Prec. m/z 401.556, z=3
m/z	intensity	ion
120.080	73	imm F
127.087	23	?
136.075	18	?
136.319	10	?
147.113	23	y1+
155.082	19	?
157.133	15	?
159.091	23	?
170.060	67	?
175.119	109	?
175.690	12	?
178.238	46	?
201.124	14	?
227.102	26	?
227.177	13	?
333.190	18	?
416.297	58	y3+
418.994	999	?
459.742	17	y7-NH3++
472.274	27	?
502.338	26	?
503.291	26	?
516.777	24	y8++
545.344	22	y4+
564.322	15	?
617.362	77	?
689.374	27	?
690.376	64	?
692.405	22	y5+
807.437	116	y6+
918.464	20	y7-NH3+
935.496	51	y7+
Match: LGPQDFELRK
Confidence: high
Modified residues: none
Backbone bonds with an ion: 7 of 9
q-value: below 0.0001

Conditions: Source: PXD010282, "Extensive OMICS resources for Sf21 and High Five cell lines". Organisms in this study: Spodoptera frugiperda and Trichoplusia ni. Experimental condition: strain: High Five; material: cells; extract: tryptic peptides, high pH reversed-phase prefractionated; method: MaxQuant Andromeda peak list, HCD FTMS. Digestion of the proteins employed trypsin. Fragment m/z values are singly charged equivalents where a charge could be assigned, and as recorded otherwise.